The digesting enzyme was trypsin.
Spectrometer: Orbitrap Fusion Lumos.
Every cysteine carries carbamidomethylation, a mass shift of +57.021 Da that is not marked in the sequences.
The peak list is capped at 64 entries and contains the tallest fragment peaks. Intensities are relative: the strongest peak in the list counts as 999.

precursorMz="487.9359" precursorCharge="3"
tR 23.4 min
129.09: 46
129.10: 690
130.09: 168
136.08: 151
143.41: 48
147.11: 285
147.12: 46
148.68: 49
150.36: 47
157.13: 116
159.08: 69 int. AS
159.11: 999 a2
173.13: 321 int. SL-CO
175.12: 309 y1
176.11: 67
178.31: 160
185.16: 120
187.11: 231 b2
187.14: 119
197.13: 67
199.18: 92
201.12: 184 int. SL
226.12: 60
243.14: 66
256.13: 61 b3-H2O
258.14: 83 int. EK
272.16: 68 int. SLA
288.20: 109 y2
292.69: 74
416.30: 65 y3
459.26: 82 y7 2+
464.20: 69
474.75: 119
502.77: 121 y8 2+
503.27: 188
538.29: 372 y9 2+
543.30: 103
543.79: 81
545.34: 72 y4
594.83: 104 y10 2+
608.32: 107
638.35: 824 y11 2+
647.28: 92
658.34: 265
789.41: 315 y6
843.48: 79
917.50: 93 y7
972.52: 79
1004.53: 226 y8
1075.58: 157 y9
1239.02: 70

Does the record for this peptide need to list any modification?
No, none to report.

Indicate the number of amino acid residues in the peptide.
Length: 13 residues.

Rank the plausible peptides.
1. SVSLASKDEEKLR | 99%